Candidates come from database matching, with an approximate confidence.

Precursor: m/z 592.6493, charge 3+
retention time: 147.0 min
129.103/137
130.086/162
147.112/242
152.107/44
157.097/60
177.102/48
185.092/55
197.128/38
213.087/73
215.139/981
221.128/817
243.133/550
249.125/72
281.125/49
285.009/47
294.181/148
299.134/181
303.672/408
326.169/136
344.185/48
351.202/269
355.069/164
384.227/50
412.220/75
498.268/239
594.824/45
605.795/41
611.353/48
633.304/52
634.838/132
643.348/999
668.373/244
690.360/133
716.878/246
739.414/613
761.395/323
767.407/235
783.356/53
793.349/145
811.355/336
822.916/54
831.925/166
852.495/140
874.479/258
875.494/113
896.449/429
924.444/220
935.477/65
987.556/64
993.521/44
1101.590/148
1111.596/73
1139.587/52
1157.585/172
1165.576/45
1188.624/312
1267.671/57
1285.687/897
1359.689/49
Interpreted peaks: no ion series assigned
Peptide candidates: unidentified

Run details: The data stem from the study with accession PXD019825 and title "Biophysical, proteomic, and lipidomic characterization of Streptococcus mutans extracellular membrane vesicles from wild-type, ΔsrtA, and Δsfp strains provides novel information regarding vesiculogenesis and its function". The sample comes from Streptococcus mutans serotype C. Proteolysis was carried out with trypsin. Tandem mass spectra were obtained on Q Exactive HF.